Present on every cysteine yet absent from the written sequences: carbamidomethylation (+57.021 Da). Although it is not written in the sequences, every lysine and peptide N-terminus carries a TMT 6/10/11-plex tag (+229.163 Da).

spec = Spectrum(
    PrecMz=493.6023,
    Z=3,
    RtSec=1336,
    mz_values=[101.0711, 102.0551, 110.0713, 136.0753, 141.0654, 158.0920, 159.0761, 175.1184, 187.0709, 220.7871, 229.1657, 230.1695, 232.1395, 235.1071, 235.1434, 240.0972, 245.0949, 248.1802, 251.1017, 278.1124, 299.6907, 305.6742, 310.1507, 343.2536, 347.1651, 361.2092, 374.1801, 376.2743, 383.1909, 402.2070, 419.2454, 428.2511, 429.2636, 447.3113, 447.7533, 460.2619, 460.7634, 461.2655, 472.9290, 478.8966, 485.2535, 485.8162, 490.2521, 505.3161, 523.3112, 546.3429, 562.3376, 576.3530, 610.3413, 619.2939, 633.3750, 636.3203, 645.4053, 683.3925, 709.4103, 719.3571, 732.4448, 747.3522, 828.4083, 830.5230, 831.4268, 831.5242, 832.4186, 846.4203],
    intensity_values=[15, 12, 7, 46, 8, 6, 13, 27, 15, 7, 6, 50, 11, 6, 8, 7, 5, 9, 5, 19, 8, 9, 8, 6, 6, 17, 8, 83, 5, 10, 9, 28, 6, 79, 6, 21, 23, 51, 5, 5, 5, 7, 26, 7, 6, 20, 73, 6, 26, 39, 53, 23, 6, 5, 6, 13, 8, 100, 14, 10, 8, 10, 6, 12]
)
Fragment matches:
101.0711,Imm-Q
102.0551,Imm-E
159.0761,int. AD-CO
187.0709,int. AD
230.1695,intact tag
361.2092,b1
376.2743,y1
447.3113,y2
490.2521,b2
562.3376,y3
619.2939,b3
633.3750,y4
719.3571,a4
732.4448,y5
747.3522,b4
828.4083,b5-H2O
846.4203,b5
What it could be: {"MEEQVADAK": "99%"}
Modifications: only the fixed ones; Chemical formula: C57[13C]8H109N13[15N]2O21S; Calculated monoisotopic mass: 1477.7852 Da; Share of listed intensity explained: 53%; Backbone bonds with an ion: 8 of 8; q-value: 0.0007; Measured neutral mass: 1477.785 Da; Residues whose order the peaks leave open: none

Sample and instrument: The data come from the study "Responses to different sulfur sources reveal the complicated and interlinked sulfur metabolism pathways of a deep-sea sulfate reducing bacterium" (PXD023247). Organism: Oceanidesulfovibrio marinus. Conditions of this sample: run type: fraction series; strain: CS1; material: cells. Digestion protease: trypsin. Tandem mass spectra were obtained on Q Exactive Plus by means of HCD fragmentation.